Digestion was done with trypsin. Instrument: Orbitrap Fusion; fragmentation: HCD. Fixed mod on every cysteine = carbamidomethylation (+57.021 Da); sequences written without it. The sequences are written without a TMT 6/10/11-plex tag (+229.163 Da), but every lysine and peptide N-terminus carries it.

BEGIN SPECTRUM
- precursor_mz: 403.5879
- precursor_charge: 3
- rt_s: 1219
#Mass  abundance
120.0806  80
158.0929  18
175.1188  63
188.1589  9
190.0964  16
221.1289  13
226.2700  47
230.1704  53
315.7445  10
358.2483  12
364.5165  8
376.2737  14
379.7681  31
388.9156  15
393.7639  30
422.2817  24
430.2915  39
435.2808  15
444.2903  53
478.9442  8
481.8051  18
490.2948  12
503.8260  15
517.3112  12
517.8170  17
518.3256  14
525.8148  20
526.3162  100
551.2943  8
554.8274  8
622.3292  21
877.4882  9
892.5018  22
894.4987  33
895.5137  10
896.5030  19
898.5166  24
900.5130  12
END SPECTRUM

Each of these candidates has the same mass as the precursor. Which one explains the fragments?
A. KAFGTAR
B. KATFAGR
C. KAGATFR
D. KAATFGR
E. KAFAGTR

Choose C, KAGATFR.

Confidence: very high
Ion assignments: 120.08 = Imm-F; 175.12 = y1; 230.17 = tag ion; 444.29 = b5²⁺; 393.76 = b4²⁺; 622.33 = y6; 158.09 = y1-NH3; 517.82 = b6²⁺; 435.28 = b5-H2O²⁺; 358.25 = b3²⁺; 551.29 = y5